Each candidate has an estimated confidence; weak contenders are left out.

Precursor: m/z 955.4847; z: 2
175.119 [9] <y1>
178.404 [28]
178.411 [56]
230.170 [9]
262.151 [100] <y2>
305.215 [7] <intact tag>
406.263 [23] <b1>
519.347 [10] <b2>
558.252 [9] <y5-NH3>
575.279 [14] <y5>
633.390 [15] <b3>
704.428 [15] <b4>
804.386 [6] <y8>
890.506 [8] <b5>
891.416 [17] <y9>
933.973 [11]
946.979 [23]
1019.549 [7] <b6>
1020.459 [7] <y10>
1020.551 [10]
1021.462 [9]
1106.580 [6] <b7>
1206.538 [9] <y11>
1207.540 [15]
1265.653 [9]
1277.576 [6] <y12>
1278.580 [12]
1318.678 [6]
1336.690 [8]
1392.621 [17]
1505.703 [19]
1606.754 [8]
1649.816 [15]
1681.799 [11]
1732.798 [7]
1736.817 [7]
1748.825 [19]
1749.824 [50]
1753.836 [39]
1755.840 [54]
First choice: (+304.21)-TLNAWESGTAPTDSR
Estimated confidence: almost certain, 99%
Intensity explained: 38%
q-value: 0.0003
Protein: Oxysterol-binding protein 1 (OSBP, P22059)
Location: 702-716
Peptide ends: one end was not made by the enzyme
Residues the ladder does not order: G8-A10, P11-D13

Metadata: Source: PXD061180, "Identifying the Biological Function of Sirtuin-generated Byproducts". The specimen is from Homo sapiens. The sample: strain: HCT116; material: cell lysate; extract: soluble fraction after 48-58 °C heat gradient; multiplexed treatments: water control, O-acetyl-ADP-ribose, ADP-ribose, nicotinamide, NAD, AMP (1 mM each). The enzyme used for digestion was trypsin. The spectra come from Orbitrap Fusion Lumos, and fragmentation was by HCD.